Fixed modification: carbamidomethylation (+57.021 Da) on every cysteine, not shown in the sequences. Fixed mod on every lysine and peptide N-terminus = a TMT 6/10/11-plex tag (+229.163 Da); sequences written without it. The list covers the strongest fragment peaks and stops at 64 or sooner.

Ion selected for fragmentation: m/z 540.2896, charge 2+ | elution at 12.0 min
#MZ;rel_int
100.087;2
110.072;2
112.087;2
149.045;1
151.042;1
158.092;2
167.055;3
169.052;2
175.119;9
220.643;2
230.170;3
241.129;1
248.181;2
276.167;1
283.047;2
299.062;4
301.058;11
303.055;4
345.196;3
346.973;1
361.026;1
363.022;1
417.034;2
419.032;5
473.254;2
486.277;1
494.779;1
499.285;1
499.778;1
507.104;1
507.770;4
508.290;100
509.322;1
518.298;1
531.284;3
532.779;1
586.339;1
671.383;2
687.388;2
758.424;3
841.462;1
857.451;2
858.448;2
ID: DQLTAM(ox)R (prob. 0.90)
PTMs: oxidation on M6 | Formula: C41[13C]4H79N12[15N]O15S | Share of listed intensity explained: 67% | Bond coverage: 6 of 6 | Residues whose order the peaks leave open: none
What each peak is: 175.119 -> y1, 345.196 -> b1, 473.254 -> b2, 586.339 -> b3, 687.388 -> b4, 758.424 -> b5, 158.092 -> y1-NH3, 671.383 -> y6-CH4SO, 841.462 -> b6-CH4SO, 508.290 -> precursor-CH4SO^2+, 531.284 -> precursor-H2O^2+, 112.087 -> R-NH3 immonium, 230.170 -> whole tag

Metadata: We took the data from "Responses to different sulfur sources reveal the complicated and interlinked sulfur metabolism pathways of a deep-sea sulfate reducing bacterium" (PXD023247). The specimen is from Oceanidesulfovibrio marinus. Recorded for this sample: run type: fraction series; strain: CS1; material: cells. Digestion enzyme: trypsin. Fragmentation was carried out by HCD, with Q Exactive Plus as the instrument.